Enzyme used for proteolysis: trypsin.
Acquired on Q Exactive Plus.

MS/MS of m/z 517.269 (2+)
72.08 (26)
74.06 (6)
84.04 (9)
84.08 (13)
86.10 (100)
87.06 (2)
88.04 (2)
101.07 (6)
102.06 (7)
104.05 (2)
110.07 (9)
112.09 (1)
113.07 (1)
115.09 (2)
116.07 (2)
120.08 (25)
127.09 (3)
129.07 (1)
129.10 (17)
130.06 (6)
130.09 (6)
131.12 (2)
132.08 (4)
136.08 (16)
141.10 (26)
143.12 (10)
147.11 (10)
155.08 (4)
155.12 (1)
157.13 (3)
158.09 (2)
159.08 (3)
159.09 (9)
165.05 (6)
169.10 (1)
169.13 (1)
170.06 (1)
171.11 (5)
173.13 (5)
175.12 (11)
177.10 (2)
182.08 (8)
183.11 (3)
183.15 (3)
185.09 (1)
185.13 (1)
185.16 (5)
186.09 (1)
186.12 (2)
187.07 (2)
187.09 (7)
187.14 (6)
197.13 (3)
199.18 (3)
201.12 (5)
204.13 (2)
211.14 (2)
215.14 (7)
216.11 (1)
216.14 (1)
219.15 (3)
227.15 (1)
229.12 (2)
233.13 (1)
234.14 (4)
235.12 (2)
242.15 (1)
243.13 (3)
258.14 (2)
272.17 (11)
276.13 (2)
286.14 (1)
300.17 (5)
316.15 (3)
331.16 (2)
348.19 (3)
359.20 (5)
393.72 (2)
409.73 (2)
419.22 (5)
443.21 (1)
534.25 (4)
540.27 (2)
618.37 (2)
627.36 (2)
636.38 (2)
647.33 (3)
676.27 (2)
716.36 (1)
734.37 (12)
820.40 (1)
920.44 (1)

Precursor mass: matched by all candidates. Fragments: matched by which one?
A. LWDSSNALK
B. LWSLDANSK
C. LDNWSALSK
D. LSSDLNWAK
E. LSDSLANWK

B
Totals of matched b and y ions: 4 for A, 9 for B, 4 for C, 3 for D and 4 for E.

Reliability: confident
Annotated peaks: 147.11 -> y1+, 234.14 -> y2+, 348.19 -> y3+, 419.22 -> y4+, 534.25 -> y5+, 647.33 -> y6+, 734.37 -> y7+, 920.44 -> y8+, 300.17 -> b2+, 129.10 -> y1-H2O+, 130.09 -> y1-NH3+, 216.14 -> y2-H2O+, 331.16 -> y3-NH3+, 716.36 -> y7-H2O+, 272.17 -> a2+, 359.20 -> a3+, 316.15 -> internal SLD, 84.08 -> imm K-NH3, 86.10 -> imm L/I, 87.06 -> imm N, 88.04 -> imm D, 159.09 -> imm W